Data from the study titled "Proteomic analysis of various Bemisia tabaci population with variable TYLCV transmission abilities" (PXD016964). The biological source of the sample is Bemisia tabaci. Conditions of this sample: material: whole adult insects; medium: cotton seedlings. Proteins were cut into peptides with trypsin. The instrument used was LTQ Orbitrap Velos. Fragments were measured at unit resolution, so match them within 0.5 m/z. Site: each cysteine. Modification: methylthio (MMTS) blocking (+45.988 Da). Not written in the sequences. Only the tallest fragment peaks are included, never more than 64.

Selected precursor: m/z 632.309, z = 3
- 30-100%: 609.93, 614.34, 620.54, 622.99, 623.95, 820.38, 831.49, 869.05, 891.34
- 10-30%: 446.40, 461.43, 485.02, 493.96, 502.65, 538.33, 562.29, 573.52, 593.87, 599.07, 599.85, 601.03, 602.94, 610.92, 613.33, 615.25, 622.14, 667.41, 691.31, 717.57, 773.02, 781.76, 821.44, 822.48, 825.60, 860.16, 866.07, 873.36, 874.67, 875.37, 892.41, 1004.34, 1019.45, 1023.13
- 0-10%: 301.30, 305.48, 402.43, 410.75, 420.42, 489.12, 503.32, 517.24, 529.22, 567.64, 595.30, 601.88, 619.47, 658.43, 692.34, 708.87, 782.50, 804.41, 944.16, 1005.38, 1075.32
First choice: SASSEDKVSIAEETQVSK (confidence 90%)
Mods: none
Share of listed intensity explained: 43%
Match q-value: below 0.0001
Protein match: Calponin-homology (CH) domain-containing protein (BEMITA_LOCUS11380, A0A9P0CGX5)
Location: 9039-9056
Species: Bemisia tabaci
Peak identities: 410.75 -> y7^2, 446.40 -> b9^2 or y8^2, 502.65 -> b10^2 or y9^2, 529.22 -> b11-18^2, 538.33 -> b11^2, 562.29 -> y5, 593.87 -> b12-18^2, 602.94 -> b12^2, 658.43 -> b13-18^2, 667.41 -> b13^2, 691.31 -> y6, 692.34 -> y6 13C, 717.57 -> y13^2 or b14^2, 773.02 -> b15-18^2 or y14-18^2, 781.76 -> b15^2 or y14^2, 804.41 -> b8, 820.38 -> y7, 821.44 -> y7 13C, 825.60 -> y15^2, 831.49 -> b16^2, 866.07 -> b17-18^2, 869.05 -> y16^2, 873.36 -> y8-18 or b9-18, 875.37 -> b17^2, 891.34 -> y8 or b9, 1004.34 -> b10 or y9